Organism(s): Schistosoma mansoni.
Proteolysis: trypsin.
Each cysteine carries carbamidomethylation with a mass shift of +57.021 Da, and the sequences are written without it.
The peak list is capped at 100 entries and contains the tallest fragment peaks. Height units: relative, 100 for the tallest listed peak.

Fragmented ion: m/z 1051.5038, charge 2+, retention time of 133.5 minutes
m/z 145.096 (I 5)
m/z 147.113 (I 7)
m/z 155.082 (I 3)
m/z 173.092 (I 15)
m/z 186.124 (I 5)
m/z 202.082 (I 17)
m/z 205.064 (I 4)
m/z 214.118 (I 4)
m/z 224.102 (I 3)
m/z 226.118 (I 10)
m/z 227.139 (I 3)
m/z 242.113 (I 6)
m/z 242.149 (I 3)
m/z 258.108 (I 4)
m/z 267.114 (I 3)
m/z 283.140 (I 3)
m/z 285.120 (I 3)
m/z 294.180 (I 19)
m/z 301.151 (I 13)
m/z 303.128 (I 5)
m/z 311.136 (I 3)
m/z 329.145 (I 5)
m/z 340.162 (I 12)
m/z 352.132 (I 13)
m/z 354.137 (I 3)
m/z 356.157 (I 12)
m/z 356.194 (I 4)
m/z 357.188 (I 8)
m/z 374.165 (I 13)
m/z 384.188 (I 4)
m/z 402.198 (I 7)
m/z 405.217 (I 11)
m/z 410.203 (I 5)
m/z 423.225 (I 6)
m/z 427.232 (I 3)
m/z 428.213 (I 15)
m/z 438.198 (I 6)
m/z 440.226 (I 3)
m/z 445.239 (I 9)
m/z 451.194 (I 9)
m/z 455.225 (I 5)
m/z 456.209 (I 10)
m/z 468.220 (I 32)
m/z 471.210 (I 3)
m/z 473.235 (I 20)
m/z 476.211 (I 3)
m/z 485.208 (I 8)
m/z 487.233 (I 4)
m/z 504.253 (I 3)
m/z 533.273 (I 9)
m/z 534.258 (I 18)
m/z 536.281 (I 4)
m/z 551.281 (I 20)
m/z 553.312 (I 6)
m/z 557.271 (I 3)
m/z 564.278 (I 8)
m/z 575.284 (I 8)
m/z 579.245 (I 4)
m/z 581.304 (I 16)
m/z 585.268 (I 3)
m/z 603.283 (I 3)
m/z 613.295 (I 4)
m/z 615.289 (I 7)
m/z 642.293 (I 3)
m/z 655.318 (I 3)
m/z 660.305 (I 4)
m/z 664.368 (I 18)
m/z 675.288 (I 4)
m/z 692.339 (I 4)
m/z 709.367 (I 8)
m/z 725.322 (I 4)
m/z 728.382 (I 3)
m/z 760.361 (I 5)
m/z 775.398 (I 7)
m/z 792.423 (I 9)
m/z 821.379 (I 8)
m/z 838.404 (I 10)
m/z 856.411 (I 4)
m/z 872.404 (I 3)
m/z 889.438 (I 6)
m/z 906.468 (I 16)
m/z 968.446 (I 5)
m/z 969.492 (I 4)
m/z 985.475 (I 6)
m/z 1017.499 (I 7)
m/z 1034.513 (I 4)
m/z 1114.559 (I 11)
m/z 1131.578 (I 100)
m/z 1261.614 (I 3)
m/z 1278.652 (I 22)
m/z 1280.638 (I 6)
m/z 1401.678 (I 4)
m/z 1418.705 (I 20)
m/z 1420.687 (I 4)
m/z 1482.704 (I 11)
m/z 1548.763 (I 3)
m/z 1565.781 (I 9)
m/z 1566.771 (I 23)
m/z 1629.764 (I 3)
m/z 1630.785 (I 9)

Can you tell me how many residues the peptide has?
18 residues.

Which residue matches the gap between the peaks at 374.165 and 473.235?
A residue mass of 99.068, that of valine (V), matches the observed gap of 99.070.

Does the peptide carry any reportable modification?
Yes. Modification list: oxidation on M8.

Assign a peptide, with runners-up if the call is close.
ATSNVFGM[+15.9949]FPQNQIQEFK (very high, 99%)

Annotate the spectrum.
a2 145.096 | y1 147.113 | b2-H2O 155.082 | b2 173.092 | int NV-CO 186.124 | int SN 202.082 | int GM[+15.9949] 205.064 | int NV 214.118 | int PQ 226.118 | b3-H2O 242.113 | int QI 242.149 | int QE 258.108 | int SNV-H2O 283.140 | int TSN-H2O 285.120 | y2 294.180 | int SNV 301.151 | int TSN 303.128 | int PQN 340.162 | int FGM[+15.9949] 352.132 | b4-H2O 356.157 | int NQI 356.194 | b4 374.165 | int TSNV 402.198 | y3-H2O 405.217 | y3 423.225 | a5 445.239 | b5-H2O 455.225 | b5-NH3 456.209 | int PQNQ 468.220 | b5 473.235 | int FPQN 487.233 | y4-H2O 533.273 | y4-NH3 534.258 | y4 551.281 | int PQNQI 581.304 | b6-NH3 603.283 | b7-NH3 660.305 | y5 664.368 | b8-CH4SO 760.361 | y6-NH3 775.398 | y6 792.423 | y14-NH3++ 856.411 | y7-NH3 889.438 | y7 906.468 | y8-NH3 1017.499 | y9-NH3 1114.559 | y9 1131.578 | y10-NH3 1261.614 | y10 1278.652 | y12-CH4SO 1418.705 | y12 1482.704 | y13-CH4SO 1565.781 | y13 1629.764